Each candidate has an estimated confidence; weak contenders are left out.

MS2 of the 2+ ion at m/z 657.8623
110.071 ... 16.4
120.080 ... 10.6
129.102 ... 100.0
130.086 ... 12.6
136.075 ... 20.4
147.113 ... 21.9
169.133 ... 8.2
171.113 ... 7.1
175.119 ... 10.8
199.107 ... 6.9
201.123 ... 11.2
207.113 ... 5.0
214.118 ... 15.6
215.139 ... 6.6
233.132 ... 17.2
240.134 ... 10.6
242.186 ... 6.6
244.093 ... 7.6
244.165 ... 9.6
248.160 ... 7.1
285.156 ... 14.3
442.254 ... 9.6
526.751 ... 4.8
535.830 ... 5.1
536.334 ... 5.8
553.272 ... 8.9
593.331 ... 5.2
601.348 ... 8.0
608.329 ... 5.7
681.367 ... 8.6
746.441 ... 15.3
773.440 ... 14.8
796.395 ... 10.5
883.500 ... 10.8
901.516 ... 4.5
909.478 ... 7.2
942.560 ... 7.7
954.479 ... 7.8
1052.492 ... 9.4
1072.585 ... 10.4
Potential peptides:
1) VNAFHGITNLTK | 99%
Molecular formula: C59H95N17O17; Calculated mass: 1313.7092 Da; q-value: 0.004; Protein match: Cell surface protein (CUC04_06505, A0A2G9II70); Position in protein: 191-202; Measured neutral mass: 1313.710 Da; Cleavage: one end was not made by the enzyme; Residues the ladder does not order: G6-N9
Peak identities:
m/z 110.071: imm(H)
m/z 120.080: imm(F)
m/z 129.102: y1-H2O
m/z 130.086: y1-NH3
m/z 147.113: y1
m/z 214.118: b2
m/z 248.160: y2
m/z 285.156: b3
m/z 442.254: y8^2
m/z 608.329: y11^2
m/z 746.441: y7
m/z 883.500: y8
m/z 954.479: b9

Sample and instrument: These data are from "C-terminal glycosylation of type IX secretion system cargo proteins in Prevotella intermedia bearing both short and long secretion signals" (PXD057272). Species of origin: Prevotella intermedia ATCC 25611 = DSM 20706. The sample: strain: ATCC 25611; medium: brain-heart infusion and tryptic soy broth with hemin, vitamin K and cysteine; time: 24 h growth. The peptides come from proteins digested with trypsin. Instrument: Orbitrap Fusion Lumos.